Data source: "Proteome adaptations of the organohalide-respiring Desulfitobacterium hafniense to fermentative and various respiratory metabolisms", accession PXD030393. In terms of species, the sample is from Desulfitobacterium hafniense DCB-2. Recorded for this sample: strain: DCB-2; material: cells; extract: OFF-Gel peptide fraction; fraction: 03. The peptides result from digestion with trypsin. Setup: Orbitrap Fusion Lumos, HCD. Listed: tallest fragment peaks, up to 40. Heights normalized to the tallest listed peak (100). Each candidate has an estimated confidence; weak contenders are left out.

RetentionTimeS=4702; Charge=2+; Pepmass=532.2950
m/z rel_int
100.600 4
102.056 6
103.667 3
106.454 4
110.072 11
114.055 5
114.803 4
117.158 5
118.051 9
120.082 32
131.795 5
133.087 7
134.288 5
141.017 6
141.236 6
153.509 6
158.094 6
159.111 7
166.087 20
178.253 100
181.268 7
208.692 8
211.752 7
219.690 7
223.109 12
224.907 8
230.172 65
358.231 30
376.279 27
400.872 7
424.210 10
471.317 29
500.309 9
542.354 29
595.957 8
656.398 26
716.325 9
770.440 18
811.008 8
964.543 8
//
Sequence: (tmt)-QIANNAGF
Est. probability: 99%
Next best: none in contention
Modifications: a TMT 6/10/11-plex tag on the N-terminus
Monoisotopic mass: 1062.5661 Da
Precursor error: +8.8 ppm
Bond coverage: 7 of 7
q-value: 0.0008
Protein match: Chaperonin GroEL (groEL, B8FNT7)
Cleavage: one end was not made by the enzyme
Annotated peaks: 166.09 (y1); 223.11 (y2); 358.23 (b1); 471.32 (b2); 542.35 (b3); 656.40 (b4); 770.44 (b5); 120.08 (imm(F)); 230.17 (cleaved tag)